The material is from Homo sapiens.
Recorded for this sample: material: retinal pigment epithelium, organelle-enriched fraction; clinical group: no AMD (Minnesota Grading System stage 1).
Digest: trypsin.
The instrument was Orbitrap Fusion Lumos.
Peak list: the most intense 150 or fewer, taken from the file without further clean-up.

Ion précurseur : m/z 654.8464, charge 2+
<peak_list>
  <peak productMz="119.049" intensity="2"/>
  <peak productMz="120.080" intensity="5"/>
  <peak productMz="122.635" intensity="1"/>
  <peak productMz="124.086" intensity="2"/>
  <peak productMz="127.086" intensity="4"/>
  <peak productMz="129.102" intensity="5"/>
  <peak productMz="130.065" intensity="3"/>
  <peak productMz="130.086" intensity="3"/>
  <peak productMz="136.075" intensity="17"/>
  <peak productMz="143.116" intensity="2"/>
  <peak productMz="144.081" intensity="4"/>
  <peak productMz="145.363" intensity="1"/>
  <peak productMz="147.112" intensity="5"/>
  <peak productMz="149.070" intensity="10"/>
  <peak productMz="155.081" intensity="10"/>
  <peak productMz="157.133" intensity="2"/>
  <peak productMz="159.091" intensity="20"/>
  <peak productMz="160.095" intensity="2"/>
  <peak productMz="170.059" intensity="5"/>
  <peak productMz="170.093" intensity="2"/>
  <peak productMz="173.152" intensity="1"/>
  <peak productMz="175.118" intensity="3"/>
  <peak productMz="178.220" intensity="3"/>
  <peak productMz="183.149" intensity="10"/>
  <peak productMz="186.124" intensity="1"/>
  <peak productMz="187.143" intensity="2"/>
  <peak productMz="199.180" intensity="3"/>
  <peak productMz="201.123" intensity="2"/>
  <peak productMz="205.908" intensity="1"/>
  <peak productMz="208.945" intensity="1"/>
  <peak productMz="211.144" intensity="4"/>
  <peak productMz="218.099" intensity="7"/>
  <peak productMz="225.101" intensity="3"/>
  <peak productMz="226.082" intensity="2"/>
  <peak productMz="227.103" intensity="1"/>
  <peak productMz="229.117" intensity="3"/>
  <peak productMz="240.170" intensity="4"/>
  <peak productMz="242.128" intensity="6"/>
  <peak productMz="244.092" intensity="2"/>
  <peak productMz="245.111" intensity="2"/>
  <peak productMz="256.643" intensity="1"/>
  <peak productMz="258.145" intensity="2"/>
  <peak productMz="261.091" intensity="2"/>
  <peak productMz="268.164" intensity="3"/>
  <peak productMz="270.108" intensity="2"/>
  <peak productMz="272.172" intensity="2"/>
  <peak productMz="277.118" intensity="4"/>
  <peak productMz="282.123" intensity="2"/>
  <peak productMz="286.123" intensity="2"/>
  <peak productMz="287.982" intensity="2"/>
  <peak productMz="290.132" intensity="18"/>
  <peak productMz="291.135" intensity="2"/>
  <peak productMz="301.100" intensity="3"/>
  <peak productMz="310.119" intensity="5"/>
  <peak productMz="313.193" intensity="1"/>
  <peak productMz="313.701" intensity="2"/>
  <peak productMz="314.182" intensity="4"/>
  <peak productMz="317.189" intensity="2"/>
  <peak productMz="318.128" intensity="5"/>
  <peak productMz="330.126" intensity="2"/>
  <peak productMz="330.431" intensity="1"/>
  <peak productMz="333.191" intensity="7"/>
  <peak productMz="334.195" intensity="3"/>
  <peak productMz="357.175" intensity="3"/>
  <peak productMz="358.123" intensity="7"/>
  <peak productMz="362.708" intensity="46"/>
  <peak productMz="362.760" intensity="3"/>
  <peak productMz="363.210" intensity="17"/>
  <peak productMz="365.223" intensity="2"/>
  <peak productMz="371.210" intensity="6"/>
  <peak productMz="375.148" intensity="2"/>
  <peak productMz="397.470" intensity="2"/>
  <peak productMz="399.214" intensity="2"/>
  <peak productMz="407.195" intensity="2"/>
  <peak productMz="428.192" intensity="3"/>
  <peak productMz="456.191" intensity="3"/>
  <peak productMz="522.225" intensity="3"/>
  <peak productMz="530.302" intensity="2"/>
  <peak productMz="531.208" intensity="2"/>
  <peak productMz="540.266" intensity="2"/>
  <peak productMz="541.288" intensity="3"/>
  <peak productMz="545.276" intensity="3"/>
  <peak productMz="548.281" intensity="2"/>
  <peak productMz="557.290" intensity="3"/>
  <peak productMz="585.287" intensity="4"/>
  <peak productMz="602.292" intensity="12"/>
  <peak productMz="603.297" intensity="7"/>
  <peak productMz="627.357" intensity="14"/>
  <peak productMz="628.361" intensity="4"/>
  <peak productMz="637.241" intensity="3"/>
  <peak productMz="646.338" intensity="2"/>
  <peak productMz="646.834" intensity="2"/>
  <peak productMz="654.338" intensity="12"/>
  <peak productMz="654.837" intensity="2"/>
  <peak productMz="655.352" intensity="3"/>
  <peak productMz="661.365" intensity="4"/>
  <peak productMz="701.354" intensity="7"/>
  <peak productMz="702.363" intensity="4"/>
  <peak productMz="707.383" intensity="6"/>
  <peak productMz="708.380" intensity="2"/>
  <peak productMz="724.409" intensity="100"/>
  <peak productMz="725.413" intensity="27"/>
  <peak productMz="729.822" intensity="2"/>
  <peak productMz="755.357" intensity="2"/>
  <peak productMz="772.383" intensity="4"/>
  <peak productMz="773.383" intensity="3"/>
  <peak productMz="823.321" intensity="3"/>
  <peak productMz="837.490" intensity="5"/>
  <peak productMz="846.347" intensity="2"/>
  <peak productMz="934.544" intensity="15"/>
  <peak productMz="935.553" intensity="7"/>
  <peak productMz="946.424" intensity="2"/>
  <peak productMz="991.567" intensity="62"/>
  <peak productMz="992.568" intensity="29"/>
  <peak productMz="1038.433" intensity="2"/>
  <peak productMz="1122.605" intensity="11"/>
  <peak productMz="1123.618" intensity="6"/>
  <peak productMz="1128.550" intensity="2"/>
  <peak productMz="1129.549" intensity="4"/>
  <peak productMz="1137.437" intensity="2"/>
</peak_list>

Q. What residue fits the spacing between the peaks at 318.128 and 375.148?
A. With a residue mass of 57.021, glycine (G) matches the gap of 57.020.

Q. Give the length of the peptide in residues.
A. A total of 12 residues.

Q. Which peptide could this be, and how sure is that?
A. WMGPIPPAVNAR
Posterior probability: 99%
Other possibilities: none

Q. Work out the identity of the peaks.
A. y7+ 724.409, y10+ 991.567, y7++ 362.708, y10+ M+1 992.568, y7+ M+1 725.413, W immonium 159.091, a2+ 290.132, y7++ M+1 363.210, y9+ 934.544, y6+ 627.357, y11+ 1122.605, PI-CO internal 183.149, GP internal 155.081, y9+ M+1 935.553, y7-NH3+ 707.383, b2+ 318.128, y8+ 837.490, GP-CO internal 127.086, b5+ 585.287, y6++ 314.182, y6+ M+1 628.361, PI internal 211.144, y1+ 175.118, a5+ 557.290, GPI internal 268.164, y7-NH3+ M+1 708.380, b3+ 375.148, p-NH3++ M+1 646.834, W immonium M+1 160.095, p-NH3++ 646.338, y5+ 530.302, MGP internal 286.123, a2+ M+1 291.135

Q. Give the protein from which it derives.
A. Glutathione S-transferase kappa 1 (GSTK1, Q9Y2Q3), residues 214 to 225.